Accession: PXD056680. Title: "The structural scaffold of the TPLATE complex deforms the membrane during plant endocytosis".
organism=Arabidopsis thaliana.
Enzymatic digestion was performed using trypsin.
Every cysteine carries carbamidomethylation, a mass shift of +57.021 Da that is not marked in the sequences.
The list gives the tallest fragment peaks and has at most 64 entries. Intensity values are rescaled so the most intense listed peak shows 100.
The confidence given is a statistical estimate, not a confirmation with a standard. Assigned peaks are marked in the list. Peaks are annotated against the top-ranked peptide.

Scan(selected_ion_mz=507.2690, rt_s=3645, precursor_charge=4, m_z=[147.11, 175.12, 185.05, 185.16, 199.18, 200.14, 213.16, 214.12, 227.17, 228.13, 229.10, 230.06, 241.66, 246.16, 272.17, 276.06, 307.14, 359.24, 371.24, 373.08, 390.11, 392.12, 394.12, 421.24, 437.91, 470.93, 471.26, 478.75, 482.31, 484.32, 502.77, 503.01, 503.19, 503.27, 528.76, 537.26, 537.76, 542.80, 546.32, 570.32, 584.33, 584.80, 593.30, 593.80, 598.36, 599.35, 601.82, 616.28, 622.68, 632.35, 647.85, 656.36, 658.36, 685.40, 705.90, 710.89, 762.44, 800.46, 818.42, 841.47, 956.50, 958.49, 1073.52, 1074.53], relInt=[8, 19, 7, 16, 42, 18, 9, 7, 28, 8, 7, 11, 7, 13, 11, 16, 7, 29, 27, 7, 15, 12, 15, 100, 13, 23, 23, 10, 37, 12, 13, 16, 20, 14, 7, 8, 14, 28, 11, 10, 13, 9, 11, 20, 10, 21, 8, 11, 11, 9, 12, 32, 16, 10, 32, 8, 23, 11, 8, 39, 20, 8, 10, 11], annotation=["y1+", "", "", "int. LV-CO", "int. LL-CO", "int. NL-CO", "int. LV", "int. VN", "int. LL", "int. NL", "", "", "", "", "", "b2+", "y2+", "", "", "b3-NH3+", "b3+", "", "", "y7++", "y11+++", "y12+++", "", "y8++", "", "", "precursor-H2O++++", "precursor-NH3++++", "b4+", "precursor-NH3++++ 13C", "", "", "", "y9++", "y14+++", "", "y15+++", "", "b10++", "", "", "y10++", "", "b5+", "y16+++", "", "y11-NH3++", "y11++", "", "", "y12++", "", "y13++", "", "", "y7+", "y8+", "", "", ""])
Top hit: CDNLLVNLKDPARPICK, probability 99%
PTMs: only the fixed ones
Theoretical neutral mass: 2025.0500 Da
Precursor error: -1.5 ppm
Matched intensity: 62%
Measured neutral mass: 2025.047 Da